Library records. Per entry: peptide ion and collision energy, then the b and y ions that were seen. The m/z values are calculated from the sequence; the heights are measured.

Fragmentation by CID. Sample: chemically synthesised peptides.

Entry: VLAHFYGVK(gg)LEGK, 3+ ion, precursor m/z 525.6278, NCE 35
204.134 13 y2
213.160 11 b2
284.197 2 b3
333.177 7 y3
344.703 14 y5^2+
394.237 8 y6^2+
421.256 2 b4
422.748 6 y7^2+
444.242 4 b8^2+
446.261 27 y4
504.280 6 y8^2+
565.311 8 b9^2+
568.324 4 b5
577.814 2 y9^2+
621.853 3 b10^2+
646.343 12 y10^2+
681.862 100 y11^2+
686.375 11 b11^2+
688.399 23 y5
714.885 4 b12^2+
731.388 14 b6
738.404 18 y12^2+
787.467 2 y6
788.409 14 b7
844.489 4 y7
887.477 26 b8
1007.552 2 y8
1154.620 3 y9

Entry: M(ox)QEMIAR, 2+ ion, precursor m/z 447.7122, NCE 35
175.119 8 y1
246.156 36 y2
276.101 33 b2
359.240 25 y3
405.144 23 b3
490.281 76 y4
536.184 11 b4
619.323 100 y5
649.268 10 b5
720.305 5 b6
747.382 7 y6

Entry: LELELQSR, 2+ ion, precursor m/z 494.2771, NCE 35
243.134 53 b2
262.151 10 y2
356.218 10 b3
373.214 10 y6^2+
390.210 15 y3
437.735 2 y7^2+
485.261 27 b4
503.294 23 y4
598.345 7 b5
632.336 26 y5
726.403 6 b6
745.420 100 y6
813.435 1 b7
874.463 3 y7

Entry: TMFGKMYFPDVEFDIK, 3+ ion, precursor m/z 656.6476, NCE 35
233.095 4 b2
260.197 2 y2
437.185 2 b4
481.745 21 y8^2+
503.730 2 b8^2+
522.292 3 y4
552.256 2 b9^2+
555.279 3 y9^2+
609.770 5 b10^2+
636.811 2 y10^2+
651.335 2 y5
702.331 3 y11^2+
723.825 2 b12^2+
750.403 5 y6
766.379 3 y12^2+
794.889 4 y13^2+
854.873 3 b14^2+
859.384 5 b7
865.430 2 y7
868.424 100 y14^2+
962.483 12 y8
1006.453 12 b8

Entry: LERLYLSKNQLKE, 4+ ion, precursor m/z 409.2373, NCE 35
148.060 2 y1
243.134 7 b2
276.155 1 y2
320.522 3 y8^3+
338.195 4 b5^2+
374.877 2 y9^3+
389.239 3 y3
394.737 2 b6^2+
399.235 2 b3
423.738 22 y7^2+
464.605 35 y11^3+
480.280 43 y8^2+
496.296 2 b12^3+
502.300 25 b8^2+
507.619 100 y12^3+
512.319 3 b4
517.298 1 y4
561.811 11 y9^2+
623.351 2 b10^2+
631.341 3 y5
675.382 5 b5
679.893 1 b11^2+

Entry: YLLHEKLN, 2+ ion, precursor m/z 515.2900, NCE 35
246.145 7 y2
277.155 52 b2
320.674 25 y5^2+
374.240 8 y3
377.216 100 y6^2+
390.239 9 b3
392.721 5 b6^2+
433.758 20 y7^2+
449.263 40 b7^2+
503.282 35 y4
527.298 10 b4
640.341 73 y5
656.340 11 b5
753.425 57 y6
784.435 16 b6
866.509 2 y7
897.519 24 b7

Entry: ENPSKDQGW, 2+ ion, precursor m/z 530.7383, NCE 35
205.097 16 y1
244.093 27 b2
262.119 20 y2
341.146 2 b3
360.669 1 y6^2+
390.177 3 y3
400.183 11 b7^2+
409.196 100 y7^2+
428.178 2 b4
466.217 4 y8^2+
505.204 36 y4
633.299 7 y5
720.331 5 y6
799.358 1 b7
817.384 23 y7
856.380 1 b8